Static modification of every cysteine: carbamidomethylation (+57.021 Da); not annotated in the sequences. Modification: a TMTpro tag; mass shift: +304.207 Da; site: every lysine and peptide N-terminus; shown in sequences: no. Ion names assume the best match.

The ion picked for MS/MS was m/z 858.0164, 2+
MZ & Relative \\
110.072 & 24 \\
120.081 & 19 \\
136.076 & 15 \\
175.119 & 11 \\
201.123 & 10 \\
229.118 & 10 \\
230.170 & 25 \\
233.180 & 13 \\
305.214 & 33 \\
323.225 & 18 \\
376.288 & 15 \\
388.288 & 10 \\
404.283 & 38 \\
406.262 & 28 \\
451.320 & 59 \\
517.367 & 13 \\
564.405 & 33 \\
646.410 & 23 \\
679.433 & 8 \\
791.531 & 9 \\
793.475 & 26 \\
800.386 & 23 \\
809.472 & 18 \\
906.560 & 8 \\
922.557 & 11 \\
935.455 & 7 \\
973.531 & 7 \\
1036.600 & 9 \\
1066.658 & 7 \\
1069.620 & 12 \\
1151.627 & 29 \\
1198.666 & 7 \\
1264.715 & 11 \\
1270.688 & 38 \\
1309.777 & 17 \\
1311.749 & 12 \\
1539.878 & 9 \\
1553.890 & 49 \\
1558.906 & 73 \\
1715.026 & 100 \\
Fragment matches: 451.320 = y1 +K | 564.405 = y2 +L | 679.433 = y3 +D | 793.475 = y4 +N | 906.560 = y5 +L | 1069.620 = y6 +Y | 1198.666 = y7 +E | 1311.749 = y8 +L | 404.283 = b1 +V | 517.367 = b2 +L | 646.410 = b3 +E | 809.472 = b4 +Y | 922.557 = b5 +L | 1036.600 = b6 +N | 1151.627 = b7 +D | 1264.715 = b8 +L | 376.288 = a1 | 1715.026 = precursor | 136.076 = immonium Y | 305.214 = tag ion
Best candidate: VLEYLNDLK
Confidence: 0.99
Mods: only the fixed ones; Elemental formula: C67[13C]14H133N13[15N]4O22; Calculated mass: 1714.0162 Da; Backbone bonds with an ion: 8 of 8; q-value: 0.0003; Species: Python bivittatus; Order not fixed by the main ion series: none

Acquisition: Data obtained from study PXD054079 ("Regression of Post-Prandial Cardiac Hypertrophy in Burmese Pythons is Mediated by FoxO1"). The sample analysed here came from Python bivittatus. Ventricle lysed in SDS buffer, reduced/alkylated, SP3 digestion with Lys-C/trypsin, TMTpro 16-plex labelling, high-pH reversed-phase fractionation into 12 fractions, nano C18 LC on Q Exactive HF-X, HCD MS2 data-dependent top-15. The protease here was trypsin. Mass spectrometer used: Q Exactive HF-X. Where isotope peaks gave a fragment's charge, it was converted to its singly charged m/z.